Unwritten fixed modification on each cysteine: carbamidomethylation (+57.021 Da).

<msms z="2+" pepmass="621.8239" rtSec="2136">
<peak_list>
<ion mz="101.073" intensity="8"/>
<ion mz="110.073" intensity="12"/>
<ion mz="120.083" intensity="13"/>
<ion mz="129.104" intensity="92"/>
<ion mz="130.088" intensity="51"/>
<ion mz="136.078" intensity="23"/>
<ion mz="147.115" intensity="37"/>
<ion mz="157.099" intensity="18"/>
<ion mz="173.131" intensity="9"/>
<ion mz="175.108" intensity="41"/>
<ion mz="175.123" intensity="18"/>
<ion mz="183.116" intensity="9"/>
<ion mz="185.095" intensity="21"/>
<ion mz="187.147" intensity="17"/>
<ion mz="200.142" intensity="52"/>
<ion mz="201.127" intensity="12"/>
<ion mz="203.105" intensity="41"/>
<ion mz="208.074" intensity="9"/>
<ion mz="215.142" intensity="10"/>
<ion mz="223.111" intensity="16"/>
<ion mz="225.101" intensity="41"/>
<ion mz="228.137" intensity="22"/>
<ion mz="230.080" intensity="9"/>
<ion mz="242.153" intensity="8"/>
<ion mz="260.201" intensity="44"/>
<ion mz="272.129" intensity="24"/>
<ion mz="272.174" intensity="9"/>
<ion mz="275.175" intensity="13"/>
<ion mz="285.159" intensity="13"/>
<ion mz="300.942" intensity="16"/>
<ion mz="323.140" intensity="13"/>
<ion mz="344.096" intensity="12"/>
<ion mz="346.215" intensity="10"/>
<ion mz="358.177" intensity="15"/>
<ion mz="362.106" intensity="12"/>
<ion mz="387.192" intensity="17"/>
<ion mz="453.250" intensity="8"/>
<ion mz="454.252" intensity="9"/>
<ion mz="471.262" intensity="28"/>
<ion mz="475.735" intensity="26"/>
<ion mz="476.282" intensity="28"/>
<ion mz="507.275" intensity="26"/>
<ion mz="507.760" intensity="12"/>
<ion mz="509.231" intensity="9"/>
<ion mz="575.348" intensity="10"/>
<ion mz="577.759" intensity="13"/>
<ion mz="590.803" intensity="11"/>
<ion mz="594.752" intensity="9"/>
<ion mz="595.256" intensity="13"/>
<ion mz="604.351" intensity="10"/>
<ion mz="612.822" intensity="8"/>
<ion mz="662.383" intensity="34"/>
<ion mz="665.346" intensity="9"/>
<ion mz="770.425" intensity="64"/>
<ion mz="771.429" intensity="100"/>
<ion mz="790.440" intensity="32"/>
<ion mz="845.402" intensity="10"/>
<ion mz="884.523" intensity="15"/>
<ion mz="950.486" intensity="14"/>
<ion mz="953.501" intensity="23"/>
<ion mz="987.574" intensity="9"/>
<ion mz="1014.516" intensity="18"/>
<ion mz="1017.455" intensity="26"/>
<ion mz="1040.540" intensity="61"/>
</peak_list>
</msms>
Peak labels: 101.073 -> Imm-Q | 129.104 -> y(1)-H2O | 130.088 -> y(1)-NH3 | 136.078 -> Imm-Y | 147.115 -> y(1) | 175.108 -> a(2) | 185.095 -> b(2)-H2O | 203.105 -> b(2) | 260.201 -> y(2) | 272.129 -> b(3)-H2O | 476.282 -> y(4) | 575.348 -> y(5) | 612.822 -> precursor-H2O^2 | 662.383 -> y(6) | 790.440 -> y(7) | 953.501 -> y(8) | 1040.540 -> y(9)
Rank 1: TTSYQSVSEIK
P(correct): 99%
Formula: C53H87N13O21; Theoretical neutral mass: 1241.6139 Da; Share of listed intensity explained: 41%; Observed mass: 1241.633 Da; Residues whose order the peaks leave open: S8-E9

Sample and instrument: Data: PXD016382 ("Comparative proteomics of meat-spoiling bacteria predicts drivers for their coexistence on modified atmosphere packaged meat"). Experimental condition: material: bacterial cells; medium: meat simulation medium; time: exponential growth phase. The digestion used trypsin. Mass spectrometer Q Exactive HF-X, fragmentation HCD.